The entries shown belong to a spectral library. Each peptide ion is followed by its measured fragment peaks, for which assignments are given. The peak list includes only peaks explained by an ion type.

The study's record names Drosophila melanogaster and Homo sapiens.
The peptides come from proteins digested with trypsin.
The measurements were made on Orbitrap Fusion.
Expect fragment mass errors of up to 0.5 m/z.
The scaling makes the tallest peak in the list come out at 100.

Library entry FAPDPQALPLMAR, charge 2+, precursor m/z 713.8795
[175.1,12%](y1) [191.1,9%](a2) [219.1,7%](b2) [490.2,8%](y4) [498.9,100%](y9++) [587.3,32%](y5)
[588.3,7%](y5 isotope) [604.6,20%](y11++) [700.3,15%](y6) [701.3,6%](y6 isotope) [771.3,19%](y7) [772.4,11%](y7 isotope)
[882.3,6%](y8-NH3) [899.4,9%](y8) [996.4,33%](y9) [997.5,14%](y9 isotope) [1111.5,6%](y10)
Reliability: near certain

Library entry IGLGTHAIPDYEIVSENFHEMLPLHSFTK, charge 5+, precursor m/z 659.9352
[129.1,13%](y1-H2O) [136.1,48%](imm. Y) [171.1,13%](b2) [231.1,16%](y2-NH3) [415.3,16%](y7++) [482.2,15%](y4)
[488.2,13%](b10++) [577.5,12%](y14+++) [606.4,24%](y15+++) [619.3,19%](y5) [622.3,14%](a7) [639.5,17%](y16+++)
[650.3,49%](b7) [651.3,21%](b7 isotope) [670.5,21%](y11++) [732.3,49%](y6) [733.3,17%](y6 isotope) [744.0,16%](y12++)
[763.4,46%](b8) [764.3,22%](b8 isotope) [800.9,17%](y13++) [829.3,39%](y7) [830.3,21%](y7 isotope) [845.4,26%](y21+++)
[865.5,19%](y14++) [909.0,100%](y15++) [958.6,62%](y16++) [975.4,19%](b10) [1015.1,21%](y17++)
Reliability: near certain

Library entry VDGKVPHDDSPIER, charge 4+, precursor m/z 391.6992
[175.2,49%](y1) [187.2,17%](a2) [215.2,18%](b2) [286.2,19%](y2-H2O) [304.2,100%](y2) [367.3,8%](b7++)
[382.2,9%](b4-H2O) [400.2,12%](b4) [417.3,43%](y3) [418.4,15%](y3 isotope) [473.4,8%](b9-H2O++) [482.4,28%](b9++ or b5-NH3)
[484.8,14%](y8++) [499.3,9%](b5) [514.2,19%](y4) [515.2,8%](y4 isotope) [525.8,32%](b10++) [601.2,8%](y5)
[831.3,8%](y7)
Reliability: near certain